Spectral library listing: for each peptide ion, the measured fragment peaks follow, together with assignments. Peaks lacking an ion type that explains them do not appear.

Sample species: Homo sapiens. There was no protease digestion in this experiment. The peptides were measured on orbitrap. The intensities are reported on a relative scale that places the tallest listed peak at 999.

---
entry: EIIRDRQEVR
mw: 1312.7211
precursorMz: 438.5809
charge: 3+
m_z: [175.120, 215.139, 274.187, 511.772, 531.292, 627.350, 687.390, 802.419, 941.494, 1012.556, 1040.551, 1054.574, 1139.619, 1167.662, 1184.686, 1313.730]
height: [32, 26, 33, 11, 10, 15, 41, 14, 52, 26, 49, 91, 11, 12, 32, 999]
ann: ["y1", "a2", "y2", "b8-H2O++", "y4", "b5", "y5", "y6", "y7-NH3", "a8", "b8", "y8-NH3", "b9", "y9-NH3", "y9", "precursor"]
P(correct): 99%